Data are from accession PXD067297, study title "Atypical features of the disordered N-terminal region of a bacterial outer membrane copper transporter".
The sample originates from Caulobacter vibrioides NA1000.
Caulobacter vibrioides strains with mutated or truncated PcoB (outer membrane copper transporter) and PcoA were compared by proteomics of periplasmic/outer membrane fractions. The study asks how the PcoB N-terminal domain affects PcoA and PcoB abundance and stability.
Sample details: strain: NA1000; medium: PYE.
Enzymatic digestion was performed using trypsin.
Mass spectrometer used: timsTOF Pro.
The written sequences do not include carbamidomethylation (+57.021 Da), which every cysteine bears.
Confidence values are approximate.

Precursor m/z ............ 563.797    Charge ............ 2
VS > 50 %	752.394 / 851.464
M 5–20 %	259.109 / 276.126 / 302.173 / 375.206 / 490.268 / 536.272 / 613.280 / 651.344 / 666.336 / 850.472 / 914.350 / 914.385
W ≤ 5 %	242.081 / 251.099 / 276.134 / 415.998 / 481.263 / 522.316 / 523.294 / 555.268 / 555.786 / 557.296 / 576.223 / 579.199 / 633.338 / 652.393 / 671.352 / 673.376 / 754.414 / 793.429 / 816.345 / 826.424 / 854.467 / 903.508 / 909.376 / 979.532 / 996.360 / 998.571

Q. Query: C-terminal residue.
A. R = arginine.

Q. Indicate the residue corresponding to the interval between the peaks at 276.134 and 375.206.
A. It works out to 99.072, which fits valine (V) (residue mass 99.068).

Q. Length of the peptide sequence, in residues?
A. Residues: 9.

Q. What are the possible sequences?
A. {"FQVTEALYR": 0.98}

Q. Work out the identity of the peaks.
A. [(651.344, "y5"), (752.394, "y6"), (851.464, "y7"), (979.532, "y8"), (490.268, "y8(2+)"), (276.134, "b2"), (375.206, "b3"), (633.338, "y5-H2O"), (481.263, "y8-H2O(2+)"), (259.109, "b2-NH3")]

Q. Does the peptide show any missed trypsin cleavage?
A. None were missed.

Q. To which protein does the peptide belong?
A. Thiol:disulfide interchange protein dsbA (CCNA_00379, A0A0H3C562), residues 107 to 115.

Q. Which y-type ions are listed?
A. y5, y6, y7 and y8.

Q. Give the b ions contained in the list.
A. b2 and b3.